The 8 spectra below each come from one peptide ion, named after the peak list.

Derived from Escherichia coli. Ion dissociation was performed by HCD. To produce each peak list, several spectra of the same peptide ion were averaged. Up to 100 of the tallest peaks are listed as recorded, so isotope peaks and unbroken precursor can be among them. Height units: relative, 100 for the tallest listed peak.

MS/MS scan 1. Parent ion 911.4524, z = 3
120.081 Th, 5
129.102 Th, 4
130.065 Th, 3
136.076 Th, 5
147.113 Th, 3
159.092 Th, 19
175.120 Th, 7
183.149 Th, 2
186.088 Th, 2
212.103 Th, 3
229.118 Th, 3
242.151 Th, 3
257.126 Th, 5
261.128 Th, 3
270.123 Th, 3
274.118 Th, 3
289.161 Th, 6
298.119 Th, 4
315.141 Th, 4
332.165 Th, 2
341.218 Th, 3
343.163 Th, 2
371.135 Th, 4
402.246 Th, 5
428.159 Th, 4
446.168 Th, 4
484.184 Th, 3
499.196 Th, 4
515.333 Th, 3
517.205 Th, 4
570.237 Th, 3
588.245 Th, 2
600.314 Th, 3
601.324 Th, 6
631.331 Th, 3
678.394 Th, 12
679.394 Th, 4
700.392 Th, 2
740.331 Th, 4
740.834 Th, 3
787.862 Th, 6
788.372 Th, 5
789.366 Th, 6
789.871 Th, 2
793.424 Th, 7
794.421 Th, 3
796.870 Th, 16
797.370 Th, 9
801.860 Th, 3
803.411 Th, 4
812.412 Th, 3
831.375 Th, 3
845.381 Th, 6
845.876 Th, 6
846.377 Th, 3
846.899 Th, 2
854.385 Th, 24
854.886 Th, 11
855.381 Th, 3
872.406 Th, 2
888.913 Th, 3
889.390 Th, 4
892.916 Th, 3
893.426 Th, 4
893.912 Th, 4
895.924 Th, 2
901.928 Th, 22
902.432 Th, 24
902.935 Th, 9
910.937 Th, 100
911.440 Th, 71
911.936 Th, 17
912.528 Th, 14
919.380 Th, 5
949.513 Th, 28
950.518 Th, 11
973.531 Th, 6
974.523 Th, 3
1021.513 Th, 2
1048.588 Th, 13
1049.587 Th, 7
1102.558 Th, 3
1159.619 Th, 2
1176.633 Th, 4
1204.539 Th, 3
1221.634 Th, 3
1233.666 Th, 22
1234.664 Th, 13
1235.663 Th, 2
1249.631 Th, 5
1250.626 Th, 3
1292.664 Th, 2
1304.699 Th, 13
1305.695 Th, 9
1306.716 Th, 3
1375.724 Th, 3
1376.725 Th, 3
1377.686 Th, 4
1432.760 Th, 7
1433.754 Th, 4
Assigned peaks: [(120.081, "F immonium"), (159.092, "W immonium"), (175.120, "y1+"), (229.118, "b2+"), (343.163, "b3+"), (631.331, "y5+"), (803.411, "y7+"), (846.899, "y15++"), (901.928, "y16-H2O++"), (902.432, "y16-H2O++ M+1"), (902.935, "y16-H2O++ M+2"), (911.440, "precursor+++"), (973.531, "y9+"), (974.523, "y9+ M+1"), (1102.558, "y10+"), (1249.631, "y11+"), (1250.626, "y11+ M+1"), (1377.686, "y13+")]
Top hit: N(+0.98)LNPEKSKQWEGAFEGLTAGVNWR
P(correct): 0.85
Bonds covered: 10 of 23 | Residues whose order the peaks leave open: N1-L2, P4-Q9, W10-E11, G12-A13, G16-L17, T18-A19, G20-W23

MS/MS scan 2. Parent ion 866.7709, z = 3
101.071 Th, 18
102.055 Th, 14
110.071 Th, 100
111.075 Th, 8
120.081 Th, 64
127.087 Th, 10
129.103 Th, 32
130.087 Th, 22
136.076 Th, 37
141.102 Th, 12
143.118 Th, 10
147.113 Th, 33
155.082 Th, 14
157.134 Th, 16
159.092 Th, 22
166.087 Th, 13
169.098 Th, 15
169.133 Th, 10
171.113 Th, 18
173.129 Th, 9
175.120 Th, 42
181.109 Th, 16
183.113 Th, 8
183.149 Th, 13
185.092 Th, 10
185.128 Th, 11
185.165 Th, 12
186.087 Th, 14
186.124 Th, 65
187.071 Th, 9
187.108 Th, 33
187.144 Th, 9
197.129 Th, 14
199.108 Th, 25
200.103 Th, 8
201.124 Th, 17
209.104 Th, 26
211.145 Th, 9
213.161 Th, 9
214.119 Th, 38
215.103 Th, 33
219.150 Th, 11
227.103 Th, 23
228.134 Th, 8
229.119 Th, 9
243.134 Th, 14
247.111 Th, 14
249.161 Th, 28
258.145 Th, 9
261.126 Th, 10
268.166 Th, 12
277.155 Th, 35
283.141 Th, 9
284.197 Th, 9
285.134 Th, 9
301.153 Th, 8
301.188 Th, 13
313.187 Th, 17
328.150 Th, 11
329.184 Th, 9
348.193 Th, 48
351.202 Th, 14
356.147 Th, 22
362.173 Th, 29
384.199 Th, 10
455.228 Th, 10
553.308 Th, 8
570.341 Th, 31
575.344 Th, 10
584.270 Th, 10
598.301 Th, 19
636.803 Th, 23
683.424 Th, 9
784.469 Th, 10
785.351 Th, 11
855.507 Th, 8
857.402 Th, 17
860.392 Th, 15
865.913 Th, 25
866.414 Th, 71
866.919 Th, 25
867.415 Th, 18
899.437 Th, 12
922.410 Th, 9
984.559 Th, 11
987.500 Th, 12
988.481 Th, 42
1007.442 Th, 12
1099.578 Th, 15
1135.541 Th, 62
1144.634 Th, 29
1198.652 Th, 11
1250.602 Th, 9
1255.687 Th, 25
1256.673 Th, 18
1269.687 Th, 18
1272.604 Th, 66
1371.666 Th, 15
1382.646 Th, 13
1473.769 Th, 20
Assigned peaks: [(101.071, "Q immonium"), (102.055, "E immonium"), (110.071, "H immonium"), (111.075, "H immonium M+1"), (120.081, "F immonium"), (175.120, "y1+"), (186.124, "a2+"), (214.119, "b2+"), (277.155, "y5-NH3++"), (283.141, "internal PAN"), (301.153, "internal TAQ"), (313.187, "b3+"), (362.173, "internal M(+15.99)IT"), (553.308, "y5-NH3+"), (570.341, "y5+"), (683.424, "y6+"), (784.469, "y7+"), (855.507, "y8+"), (984.559, "y9+"), (988.481, "b9+"), (1099.578, "y10+"), (1198.652, "y11+"), (1269.687, "y12+"), (1382.646, "b13-H2O+"), (1473.769, "y14+")]
Top hit: NVVM(+15.99)ITAQN(+0.98)HGFAVDEATLPANLR
P(correct): 0.90
Lower-ranked matches: N(+0.98)VVM(+15.99)ITAQNHGFAVDEATLPANLR (0.05)
The doubt is over which residue is modified.
Bonds covered: 13 of 23 | Residues whose order the peaks leave open: N1-V2, M4-N9, G11-F12, P20-L23

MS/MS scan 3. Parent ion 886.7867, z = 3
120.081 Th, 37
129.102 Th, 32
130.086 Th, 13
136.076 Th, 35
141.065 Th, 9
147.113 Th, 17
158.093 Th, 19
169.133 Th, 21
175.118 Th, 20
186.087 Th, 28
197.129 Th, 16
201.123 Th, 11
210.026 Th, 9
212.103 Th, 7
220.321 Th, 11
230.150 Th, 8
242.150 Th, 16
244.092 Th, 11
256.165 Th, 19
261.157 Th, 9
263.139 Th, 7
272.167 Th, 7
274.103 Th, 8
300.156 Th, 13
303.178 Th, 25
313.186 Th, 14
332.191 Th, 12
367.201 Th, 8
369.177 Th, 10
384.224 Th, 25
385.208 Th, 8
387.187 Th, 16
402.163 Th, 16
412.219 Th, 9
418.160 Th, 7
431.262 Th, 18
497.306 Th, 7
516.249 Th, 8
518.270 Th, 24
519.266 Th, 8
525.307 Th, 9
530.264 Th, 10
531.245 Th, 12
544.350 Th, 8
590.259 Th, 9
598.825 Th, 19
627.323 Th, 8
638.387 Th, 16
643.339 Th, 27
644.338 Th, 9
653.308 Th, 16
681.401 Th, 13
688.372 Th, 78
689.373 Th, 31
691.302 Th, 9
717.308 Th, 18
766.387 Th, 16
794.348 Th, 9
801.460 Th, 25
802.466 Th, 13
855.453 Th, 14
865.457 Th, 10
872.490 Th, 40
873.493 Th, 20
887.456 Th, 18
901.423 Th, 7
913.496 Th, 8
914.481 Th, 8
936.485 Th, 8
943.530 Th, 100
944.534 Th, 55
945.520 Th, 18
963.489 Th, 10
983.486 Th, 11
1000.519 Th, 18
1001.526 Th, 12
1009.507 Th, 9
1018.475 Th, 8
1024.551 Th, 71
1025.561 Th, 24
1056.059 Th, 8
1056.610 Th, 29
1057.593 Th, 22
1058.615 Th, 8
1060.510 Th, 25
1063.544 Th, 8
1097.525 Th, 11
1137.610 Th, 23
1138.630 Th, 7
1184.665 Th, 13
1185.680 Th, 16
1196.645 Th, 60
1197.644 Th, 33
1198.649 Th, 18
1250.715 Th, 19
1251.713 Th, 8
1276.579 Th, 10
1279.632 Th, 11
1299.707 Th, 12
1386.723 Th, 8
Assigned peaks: [(120.081, "F immonium"), (129.102, "y1-H2O+"), (130.086, "y1-NH3+"), (136.076, "Y immonium"), (147.113, "y1+"), (158.093, "a2+"), (186.087, "b2+"), (261.157, "y2+"), (332.191, "y3+"), (385.208, "internal PVST"), (431.262, "y4+"), (516.249, "internal PVSTM"), (544.350, "y5+"), (598.825, "y11++"), (653.308, "internal PVSTMH"), (681.401, "y6+"), (913.496, "y8+"), (963.489, "b10-H2O+"), (983.486, "y9-NH3+"), (1000.519, "y9+"), (1001.526, "y9+ M+1"), (1196.645, "y11+"), (1197.644, "y11+ M+1"), (1198.649, "y11+ M+2")]
Top hit: NANTKLPNGANYGFPVSTMHIVANK
P(correct): 0.90
Bonds covered: 10 of 24 | Residues whose order the peaks leave open: N1-A2, N3-F14, P15-V16, T18-M19

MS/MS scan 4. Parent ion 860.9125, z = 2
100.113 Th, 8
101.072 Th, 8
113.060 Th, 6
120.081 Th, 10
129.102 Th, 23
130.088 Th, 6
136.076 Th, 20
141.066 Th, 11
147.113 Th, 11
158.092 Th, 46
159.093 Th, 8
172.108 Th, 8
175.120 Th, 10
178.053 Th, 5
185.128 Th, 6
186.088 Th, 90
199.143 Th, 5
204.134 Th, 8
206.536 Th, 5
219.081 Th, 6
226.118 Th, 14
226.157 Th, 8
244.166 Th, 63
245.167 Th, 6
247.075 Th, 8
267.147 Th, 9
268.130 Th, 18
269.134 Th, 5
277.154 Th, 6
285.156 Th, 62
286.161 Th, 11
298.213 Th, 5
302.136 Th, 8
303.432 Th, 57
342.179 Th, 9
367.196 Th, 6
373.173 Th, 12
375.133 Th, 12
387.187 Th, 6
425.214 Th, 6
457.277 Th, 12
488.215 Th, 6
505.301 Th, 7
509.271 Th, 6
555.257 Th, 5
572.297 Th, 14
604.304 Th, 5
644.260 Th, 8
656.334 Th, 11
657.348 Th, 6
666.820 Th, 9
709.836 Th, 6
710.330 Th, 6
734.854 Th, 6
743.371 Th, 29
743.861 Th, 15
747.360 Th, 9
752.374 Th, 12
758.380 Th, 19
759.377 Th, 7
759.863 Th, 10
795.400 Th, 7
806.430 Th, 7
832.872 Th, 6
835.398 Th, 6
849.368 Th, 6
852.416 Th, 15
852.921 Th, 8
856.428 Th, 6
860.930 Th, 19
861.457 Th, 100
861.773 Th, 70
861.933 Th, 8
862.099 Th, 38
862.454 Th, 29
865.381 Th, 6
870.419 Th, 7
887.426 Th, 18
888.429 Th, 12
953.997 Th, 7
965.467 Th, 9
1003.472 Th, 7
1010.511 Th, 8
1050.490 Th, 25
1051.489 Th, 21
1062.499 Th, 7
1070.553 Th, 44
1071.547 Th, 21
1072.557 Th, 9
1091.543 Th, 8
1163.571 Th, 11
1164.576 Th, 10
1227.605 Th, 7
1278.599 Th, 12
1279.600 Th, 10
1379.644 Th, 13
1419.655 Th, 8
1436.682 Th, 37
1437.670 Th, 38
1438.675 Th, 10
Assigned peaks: [(129.102, "y1-H2O+"), (130.088, "y1-NH3+"), (136.076, "Y immonium"), (147.113, "y1+"), (158.092, "a2+"), (159.093, "W immonium"), (186.088, "b2+"), (226.157, "y2-H2O+"), (244.166, "y2+"), (245.167, "y2+ M+1"), (267.147, "b3-H2O+"), (268.130, "b3-NH3+"), (269.134, "b3-NH3+ M+1"), (277.154, "internal LY"), (285.156, "b3+"), (286.161, "b3+ M+1"), (342.179, "b4+"), (373.173, "internal VGTD"), (387.187, "internal GTDL"), (425.214, "b5-H2O+"), (457.277, "y4+"), (572.297, "y5+"), (709.836, "y12-H2O++"), (710.330, "y12-NH3++"), (758.380, "y6+"), (759.377, "y6+ M+1"), (759.863, "y13-NH3++"), (887.426, "y7+"), (888.429, "y7+ M+1"), (1050.490, "y8+"), (1051.489, "y8+ M+1"), (1163.571, "y9+"), (1164.576, "y9+ M+1"), (1278.599, "y10+"), (1279.600, "y10+ M+1"), (1379.644, "y11+"), (1419.655, "y12-NH3+"), (1436.682, "y12+"), (1437.670, "y12+ M+1"), (1438.675, "y12+ M+2")]
Top hit: NAVGTDLYQ(+0.98)WDNVPK
P(correct): 0.95
Bonds covered: 12 of 14 | Residues whose order the peaks leave open: N1-A2, N12-V13

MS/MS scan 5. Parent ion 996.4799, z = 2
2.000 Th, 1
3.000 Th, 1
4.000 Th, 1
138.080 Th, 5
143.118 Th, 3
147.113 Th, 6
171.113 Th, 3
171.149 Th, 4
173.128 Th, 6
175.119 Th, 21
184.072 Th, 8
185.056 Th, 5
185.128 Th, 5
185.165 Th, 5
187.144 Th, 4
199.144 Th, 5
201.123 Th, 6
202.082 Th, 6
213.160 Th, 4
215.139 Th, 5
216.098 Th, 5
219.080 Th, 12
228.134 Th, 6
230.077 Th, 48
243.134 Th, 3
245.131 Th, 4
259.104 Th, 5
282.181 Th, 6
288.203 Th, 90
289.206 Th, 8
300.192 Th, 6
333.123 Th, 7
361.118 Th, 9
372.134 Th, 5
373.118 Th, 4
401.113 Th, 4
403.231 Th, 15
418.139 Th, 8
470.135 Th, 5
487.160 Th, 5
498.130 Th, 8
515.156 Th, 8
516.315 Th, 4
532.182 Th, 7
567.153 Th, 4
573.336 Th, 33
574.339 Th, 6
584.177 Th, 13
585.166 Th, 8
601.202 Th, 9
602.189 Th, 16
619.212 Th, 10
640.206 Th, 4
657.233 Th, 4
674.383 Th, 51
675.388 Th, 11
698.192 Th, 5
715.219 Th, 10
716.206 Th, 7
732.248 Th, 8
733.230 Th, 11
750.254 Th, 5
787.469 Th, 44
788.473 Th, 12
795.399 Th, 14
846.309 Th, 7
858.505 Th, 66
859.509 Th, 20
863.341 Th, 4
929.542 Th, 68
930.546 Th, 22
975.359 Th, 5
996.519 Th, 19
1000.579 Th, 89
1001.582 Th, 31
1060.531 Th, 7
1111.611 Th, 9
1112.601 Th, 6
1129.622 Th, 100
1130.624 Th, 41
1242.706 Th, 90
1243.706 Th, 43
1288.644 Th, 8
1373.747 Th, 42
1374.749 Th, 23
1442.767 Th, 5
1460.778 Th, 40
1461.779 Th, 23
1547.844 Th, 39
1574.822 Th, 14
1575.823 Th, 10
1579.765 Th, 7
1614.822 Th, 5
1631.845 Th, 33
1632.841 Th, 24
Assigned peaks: [(143.118, "internal GL-CO"), (171.113, "internal GL"), (175.119, "y1+"), (185.128, "internal AL"), (187.144, "internal LT-CO"), (202.082, "a2+"), (215.139, "internal LT"), (219.080, "internal SM"), (230.077, "b2+"), (243.134, "internal LE"), (245.131, "internal ML"), (259.104, "internal GNS"), (288.203, "y2+"), (289.206, "y2+ M+1"), (333.123, "a3+"), (361.118, "b3+"), (401.113, "b4-NH3+"), (403.231, "y3+"), (418.139, "b4+"), (515.156, "b5-NH3+"), (516.315, "y4+"), (532.182, "b5+"), (573.336, "y5+"), (574.339, "y5+ M+1"), (601.202, "b6-H2O+"), (602.189, "b6-NH3+"), (619.212, "b6+"), (674.383, "y6+"), (675.388, "y6+ M+1"), (732.248, "b7-H2O+"), (733.230, "b7-NH3+"), (750.254, "b7+"), (787.469, "y7+"), (788.473, "y7+ M+1"), (846.309, "b8-NH3+"), (858.505, "y8+"), (859.509, "y8+ M+1"), (863.341, "b8+"), (929.542, "y9+"), (930.546, "y9+ M+1"), (975.359, "b9-NH3+"), (1000.579, "y10+"), (1001.582, "y10+ M+1"), (1111.611, "y11-H2O+"), (1112.601, "y11-NH3+"), (1129.622, "y11+"), (1130.624, "y11+ M+1"), (1242.706, "y12+"), (1243.706, "y12+ M+1"), (1373.747, "y13+"), (1374.749, "y13+ M+1"), (1442.767, "y14-H2O+"), (1460.778, "y14+"), (1461.779, "y14+ M+1"), (1574.822, "y15+"), (1575.823, "y15+ M+1"), (1614.822, "y16-NH3+"), (1631.845, "y16+"), (1632.841, "y16+ M+1")]
Top hit: NN(+0.98)MGNSMLEAAALTGLDLR
P(correct): 0.95
Lower-ranked matches: N(+0.98)NMGNSMLEAAALTGLDLR (0.05)
The doubt is over which residue is modified.
Bonds covered: 17 of 18 | Residues whose order the peaks leave open: N1-N2

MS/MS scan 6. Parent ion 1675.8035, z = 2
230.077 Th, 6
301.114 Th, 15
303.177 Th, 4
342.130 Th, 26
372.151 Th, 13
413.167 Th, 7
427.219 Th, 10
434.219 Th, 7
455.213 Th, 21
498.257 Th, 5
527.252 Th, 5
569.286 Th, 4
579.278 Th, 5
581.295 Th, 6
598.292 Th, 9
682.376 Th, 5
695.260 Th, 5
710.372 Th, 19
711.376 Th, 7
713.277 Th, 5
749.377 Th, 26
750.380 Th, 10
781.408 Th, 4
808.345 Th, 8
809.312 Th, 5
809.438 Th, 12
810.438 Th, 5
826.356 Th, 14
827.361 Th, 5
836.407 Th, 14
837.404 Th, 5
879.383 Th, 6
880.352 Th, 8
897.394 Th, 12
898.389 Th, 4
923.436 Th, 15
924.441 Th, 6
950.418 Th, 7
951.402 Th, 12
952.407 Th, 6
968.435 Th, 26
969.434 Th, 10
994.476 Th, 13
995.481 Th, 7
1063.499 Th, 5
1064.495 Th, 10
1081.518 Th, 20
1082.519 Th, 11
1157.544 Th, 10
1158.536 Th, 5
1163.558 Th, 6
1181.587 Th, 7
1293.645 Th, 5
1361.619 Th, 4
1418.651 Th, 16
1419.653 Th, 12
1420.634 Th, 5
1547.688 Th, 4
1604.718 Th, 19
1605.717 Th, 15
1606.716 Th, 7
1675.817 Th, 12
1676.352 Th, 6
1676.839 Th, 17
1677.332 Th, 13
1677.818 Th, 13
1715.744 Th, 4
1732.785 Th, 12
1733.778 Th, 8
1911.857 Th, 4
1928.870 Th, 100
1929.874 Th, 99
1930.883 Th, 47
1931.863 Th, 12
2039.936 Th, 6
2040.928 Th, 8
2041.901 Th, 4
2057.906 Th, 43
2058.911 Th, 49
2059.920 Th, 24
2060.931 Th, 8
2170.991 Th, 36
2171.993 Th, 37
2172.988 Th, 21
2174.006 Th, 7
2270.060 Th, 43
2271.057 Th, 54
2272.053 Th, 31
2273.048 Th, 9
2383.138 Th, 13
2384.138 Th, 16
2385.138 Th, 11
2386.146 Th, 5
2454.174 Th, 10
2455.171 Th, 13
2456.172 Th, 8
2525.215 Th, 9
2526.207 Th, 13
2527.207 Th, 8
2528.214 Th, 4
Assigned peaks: [(230.077, "b2+"), (301.114, "b3+"), (303.177, "y2+"), (342.130, "internal PED"), (372.151, "b4+"), (413.167, "internal APED"), (434.219, "y3+"), (455.213, "internal PEDI"), (581.295, "y4+"), (695.260, "b7-H2O+"), (713.277, "b7+"), (749.377, "y6+"), (750.380, "y6+ M+1"), (808.345, "b8-H2O+"), (809.312, "b8-NH3+"), (826.356, "b8+"), (827.361, "b8+ M+1"), (836.407, "y7+"), (837.404, "y7+ M+1"), (879.383, "b9-H2O+"), (880.352, "b9-NH3+"), (897.394, "b9+"), (898.389, "b9+ M+1"), (923.436, "y8+"), (924.441, "y8+ M+1"), (950.418, "b10-H2O+"), (951.402, "b10-NH3+"), (952.407, "b10-NH3+ M+1"), (968.435, "b10+"), (969.434, "b10+ M+1"), (994.476, "y9+"), (995.481, "y9+ M+1"), (1063.499, "b11-H2O+"), (1064.495, "b11-NH3+"), (1081.518, "b11+"), (1082.519, "b11+ M+1"), (1157.544, "y10+"), (1158.536, "y10+ M+1"), (1163.558, "b12-NH3+"), (1293.645, "b13+"), (1361.619, "y12+"), (1418.651, "y13+"), (1419.653, "y13+ M+1"), (1420.634, "y13+ M+2"), (1547.688, "y14+"), (1604.718, "y15+"), (1605.717, "y15+ M+1"), (1606.716, "y15+ M+2"), (1675.817, "precursor++"), (1715.744, "y16-NH3+"), (1732.785, "y16+"), (1733.778, "y16+ M+1"), (1911.857, "y18-NH3+"), (1928.870, "y18+"), (1929.874, "y18+ M+1"), (1930.883, "y18+ M+2"), (1931.863, "y18+ M+3"), (2039.936, "y19-H2O+"), (2040.928, "y19-H2O+ M+1"), (2041.901, "y19-H2O+ M+2"), (2057.906, "y19+"), (2058.911, "y19+ M+1"), (2059.920, "y19+ M+2"), (2060.931, "y19+ M+3"), (2170.991, "y20+"), (2171.993, "y20+ M+1"), (2172.988, "y20+ M+2"), (2174.006, "y20+ M+3"), (2270.060, "y21+"), (2271.057, "y21+ M+1"), (2272.053, "y21+ M+2"), (2273.048, "y21+ M+3"), (2383.138, "y22+"), (2384.138, "y22+ M+1"), (2385.138, "y22+ M+2"), (2386.146, "y22+ M+3"), (2454.174, "y23+"), (2455.171, "y23+ M+1"), (2456.172, "y23+ M+2"), (2525.215, "y24+"), (2526.207, "y24+ M+1"), (2527.207, "y24+ M+2"), (2528.214, "y24+ M+3")]
Top hit: NDAAPEDIAAIVIEPVQGEGGFYASSPAFMQR
P(correct): 0.99
Bonds covered: 24 of 31 | Residues whose order the peaks leave open: N1-D2, P5-D7, P15-V16, G21-F22, P27-A28, Q31-R32

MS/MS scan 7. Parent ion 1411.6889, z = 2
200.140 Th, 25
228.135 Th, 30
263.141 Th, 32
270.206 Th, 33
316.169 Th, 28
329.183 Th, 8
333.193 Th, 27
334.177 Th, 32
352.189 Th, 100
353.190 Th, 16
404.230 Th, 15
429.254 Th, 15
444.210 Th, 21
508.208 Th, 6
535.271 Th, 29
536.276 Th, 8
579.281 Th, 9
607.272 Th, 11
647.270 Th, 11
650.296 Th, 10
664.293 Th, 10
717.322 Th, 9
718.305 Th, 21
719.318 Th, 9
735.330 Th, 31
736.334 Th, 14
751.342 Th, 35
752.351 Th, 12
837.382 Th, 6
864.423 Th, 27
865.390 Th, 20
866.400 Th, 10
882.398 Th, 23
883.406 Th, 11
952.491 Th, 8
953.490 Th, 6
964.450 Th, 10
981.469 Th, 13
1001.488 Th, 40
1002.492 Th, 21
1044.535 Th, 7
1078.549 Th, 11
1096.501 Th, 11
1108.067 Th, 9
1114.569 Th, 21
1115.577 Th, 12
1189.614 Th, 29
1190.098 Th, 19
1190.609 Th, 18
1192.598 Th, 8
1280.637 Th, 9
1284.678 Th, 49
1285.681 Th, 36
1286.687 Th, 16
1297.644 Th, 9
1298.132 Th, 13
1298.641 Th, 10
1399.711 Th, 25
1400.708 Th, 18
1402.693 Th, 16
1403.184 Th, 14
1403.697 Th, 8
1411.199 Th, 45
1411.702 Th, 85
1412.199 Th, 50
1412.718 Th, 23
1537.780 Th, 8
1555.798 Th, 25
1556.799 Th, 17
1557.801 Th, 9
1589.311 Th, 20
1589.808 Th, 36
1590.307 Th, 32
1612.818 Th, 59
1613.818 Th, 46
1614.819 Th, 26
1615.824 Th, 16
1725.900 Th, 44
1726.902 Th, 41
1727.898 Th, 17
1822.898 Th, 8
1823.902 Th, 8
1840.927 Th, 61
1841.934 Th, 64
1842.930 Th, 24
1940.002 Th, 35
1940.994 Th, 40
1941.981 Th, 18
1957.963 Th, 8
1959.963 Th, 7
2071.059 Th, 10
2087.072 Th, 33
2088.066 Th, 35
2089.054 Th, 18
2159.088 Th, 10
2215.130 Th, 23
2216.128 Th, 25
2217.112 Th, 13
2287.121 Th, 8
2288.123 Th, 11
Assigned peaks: [(228.135, "internal LGG"), (316.169, "y2-NH3+"), (333.193, "y2+"), (404.230, "y3+"), (535.271, "y4+"), (536.276, "y4+ M+1"), (647.270, "b6-H2O+"), (650.296, "y5+"), (718.305, "b7-H2O+"), (719.318, "b7-H2O+ M+1"), (751.342, "y6+"), (752.351, "y6+ M+1"), (864.423, "y7+"), (964.450, "b9-H2O+"), (1001.488, "y8+"), (1002.492, "y8+ M+1"), (1108.067, "y21++"), (1114.569, "y9+"), (1115.577, "y9+ M+1"), (1284.678, "y11+"), (1285.681, "y11+ M+1"), (1286.687, "y11+ M+2"), (1297.644, "y24++"), (1298.132, "y24++ M+1"), (1298.641, "y24++ M+2"), (1399.711, "y12+"), (1400.708, "y12+ M+1"), (1402.693, "precursor-H2O++"), (1403.184, "precursor-H2O++ M+1"), (1403.697, "precursor-H2O++ M+2"), (1411.702, "precursor++"), (1412.199, "precursor++ M+1"), (1412.718, "precursor++ M+2"), (1537.780, "y14-H2O+"), (1555.798, "y14+"), (1556.799, "y14+ M+1"), (1557.801, "y14+ M+2"), (1612.818, "y15+"), (1613.818, "y15+ M+1"), (1614.819, "y15+ M+2"), (1615.824, "y15+ M+3"), (1725.900, "y16+"), (1726.902, "y16+ M+1"), (1727.898, "y16+ M+2"), (1840.927, "y17+"), (1841.934, "y17+ M+1"), (1842.930, "y17+ M+2"), (1940.002, "y18+"), (1940.994, "y18+ M+1"), (1941.981, "y18+ M+2"), (2087.072, "y19+"), (2088.066, "y19+ M+1"), (2089.054, "y19+ M+2"), (2215.130, "y21+"), (2216.128, "y21+ M+1"), (2217.112, "y21+ M+2")]
Top hit: N(+0.98)LTDYGAFVDLGGVDGLLHITDMAWK
P(correct): 0.99
Bonds covered: 18 of 25 | Residues whose order the peaks leave open: N1-L2, T3-Y5, G6-A7, G13-V14, G16-L17, W25-K26

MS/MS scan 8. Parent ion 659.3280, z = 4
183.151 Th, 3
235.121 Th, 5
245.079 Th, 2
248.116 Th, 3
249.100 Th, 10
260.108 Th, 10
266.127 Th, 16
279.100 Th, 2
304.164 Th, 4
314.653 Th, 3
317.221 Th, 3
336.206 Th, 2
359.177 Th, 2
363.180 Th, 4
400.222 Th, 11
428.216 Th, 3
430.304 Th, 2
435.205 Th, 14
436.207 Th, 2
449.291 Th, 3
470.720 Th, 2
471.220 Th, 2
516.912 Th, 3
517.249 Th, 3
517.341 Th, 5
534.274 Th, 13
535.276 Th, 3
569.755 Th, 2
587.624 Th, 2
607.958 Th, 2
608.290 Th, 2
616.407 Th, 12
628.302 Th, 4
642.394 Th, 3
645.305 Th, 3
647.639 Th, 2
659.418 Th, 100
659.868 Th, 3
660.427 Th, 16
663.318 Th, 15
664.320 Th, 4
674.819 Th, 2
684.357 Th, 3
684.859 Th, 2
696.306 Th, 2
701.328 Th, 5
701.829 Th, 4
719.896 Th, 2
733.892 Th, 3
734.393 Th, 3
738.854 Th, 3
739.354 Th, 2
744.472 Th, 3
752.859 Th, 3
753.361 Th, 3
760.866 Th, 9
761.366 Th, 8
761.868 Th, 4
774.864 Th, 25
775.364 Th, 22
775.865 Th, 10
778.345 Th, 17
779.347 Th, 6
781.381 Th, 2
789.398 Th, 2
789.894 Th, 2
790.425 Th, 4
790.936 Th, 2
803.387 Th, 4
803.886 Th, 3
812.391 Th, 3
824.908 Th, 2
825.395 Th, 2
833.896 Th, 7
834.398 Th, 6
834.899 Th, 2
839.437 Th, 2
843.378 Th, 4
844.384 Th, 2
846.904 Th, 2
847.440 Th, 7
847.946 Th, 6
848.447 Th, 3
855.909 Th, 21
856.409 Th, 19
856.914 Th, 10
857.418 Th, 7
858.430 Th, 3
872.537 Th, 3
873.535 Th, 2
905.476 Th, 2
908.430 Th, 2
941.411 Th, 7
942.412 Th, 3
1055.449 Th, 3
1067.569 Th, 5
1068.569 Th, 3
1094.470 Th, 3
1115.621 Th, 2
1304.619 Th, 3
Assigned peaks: [(260.108, "b2+"), (304.164, "y2+"), (359.177, "b3+"), (400.222, "internal KGDV"), (435.205, "y3+"), (436.207, "y3+ M+1"), (517.249, "y4-NH3+"), (534.274, "y4+"), (535.276, "y4+ M+1"), (645.305, "y5-H2O+"), (663.318, "y5+"), (664.320, "y5+ M+1"), (684.357, "b13++"), (684.859, "b13++ M+1"), (733.892, "b14++"), (734.393, "b14++ M+1"), (778.345, "y6+"), (779.347, "y6+ M+1"), (941.411, "y7+"), (942.412, "y7+ M+1"), (1055.449, "y8+"), (1067.569, "b10+"), (1068.569, "b10+ M+1")]
Top hit: MQVGPKSEPIKGDVLNYDEVMER
P(correct): 0.99
Bonds covered: 12 of 22 | Residues whose order the peaks leave open: M1-Q2, G4-I10, K11-D13, E22-R23